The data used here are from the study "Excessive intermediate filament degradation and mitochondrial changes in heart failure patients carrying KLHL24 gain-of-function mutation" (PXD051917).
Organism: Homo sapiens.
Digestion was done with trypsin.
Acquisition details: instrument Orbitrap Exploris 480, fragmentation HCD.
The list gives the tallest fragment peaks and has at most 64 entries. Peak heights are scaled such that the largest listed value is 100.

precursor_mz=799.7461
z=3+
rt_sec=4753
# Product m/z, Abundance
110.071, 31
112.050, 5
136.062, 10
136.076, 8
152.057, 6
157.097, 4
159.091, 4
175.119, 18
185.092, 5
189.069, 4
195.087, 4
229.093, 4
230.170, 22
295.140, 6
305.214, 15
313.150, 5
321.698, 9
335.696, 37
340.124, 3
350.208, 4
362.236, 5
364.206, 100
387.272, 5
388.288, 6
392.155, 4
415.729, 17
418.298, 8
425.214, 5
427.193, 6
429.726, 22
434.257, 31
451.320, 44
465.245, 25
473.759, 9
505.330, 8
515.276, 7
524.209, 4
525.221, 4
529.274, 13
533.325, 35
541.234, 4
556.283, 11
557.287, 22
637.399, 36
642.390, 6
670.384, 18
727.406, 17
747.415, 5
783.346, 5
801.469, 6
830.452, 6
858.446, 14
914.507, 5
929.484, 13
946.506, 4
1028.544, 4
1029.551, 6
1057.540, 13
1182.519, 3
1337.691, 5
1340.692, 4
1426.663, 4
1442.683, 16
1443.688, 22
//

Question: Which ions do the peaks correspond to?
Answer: 451.320 = y1, 637.399 = y2, 914.507 = y4, 1028.544 = y5, 1340.692 = y8, 434.257 = b1, 533.325 = b2, 670.384 = b3, 335.696 = b3++, 727.406 = b4, 364.206 = b4++, 858.446 = b5, 429.726 = b5++, 929.484 = b6, 465.245 = b6++, 1057.540 = b7, 529.274 = b7++, 505.330 = a2, 642.390 = a3, 830.452 = a5, 1029.551 = a7, 157.097 = PS-CO internal, 185.092 = PS internal, 189.069 = GM internal, 195.087 = HG internal, 229.093 = NN internal, 295.140 = QPS-H2O internal, 313.150 = QPS internal, 392.155 = NNY internal, 427.193 = PSQN internal, 541.234 = PSQNN internal, 110.071 = H immonium, 136.076 = Y immonium, 159.091 = W immonium, 305.214 = tag ion

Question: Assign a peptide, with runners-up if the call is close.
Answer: [TMTpro]-EVHGMAQPSQNNYWK[TMTpro]
Estimated probability: 99%

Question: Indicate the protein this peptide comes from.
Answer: Stromal cell-derived factor 2 (SDF2, Q99470), residues 175 to 189.

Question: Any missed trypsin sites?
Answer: The peptide contains none.